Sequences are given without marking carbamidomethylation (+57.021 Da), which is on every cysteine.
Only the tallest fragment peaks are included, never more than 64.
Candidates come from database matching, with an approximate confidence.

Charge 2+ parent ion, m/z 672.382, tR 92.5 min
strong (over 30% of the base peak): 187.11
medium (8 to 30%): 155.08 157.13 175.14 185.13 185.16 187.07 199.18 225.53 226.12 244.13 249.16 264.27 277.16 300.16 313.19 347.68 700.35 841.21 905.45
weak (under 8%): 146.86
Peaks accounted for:
int(GP) 155.08
int(AI-CO) 157.13
int(AI) 185.13
int(GE) 187.07
y2+ 187.11
y3-H2O+ 226.12
y3+ 244.13
a2+ 249.16
b2+ 277.16
int(IGE) 300.16
int(IQA) 313.19
Top hit: YLIQAIGEVLGPA 85%
Chemical formula: C63H102N14O18; Explained intensity: 72%; Cleavages seen: 3 of 12; Precursor neutral mass: 1342.749 Da; Order not shown by the fragments: Y1-L2, I3-L10, P12-A13

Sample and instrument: The sample was obtained from Madurella mycetomatis. Conditions of this sample: strain: MM55; material: mycelia; treatment: iron limitation; time: 7 days; medium: iron-deplete yeast nitrogen base with glucose and glutamine, pH 6.5; extract: SDS lysate, FASP tryptic digest. The proteins underwent trypsin digestion. Tandem mass spectra were obtained on Q Exactive by means of HCD fragmentation.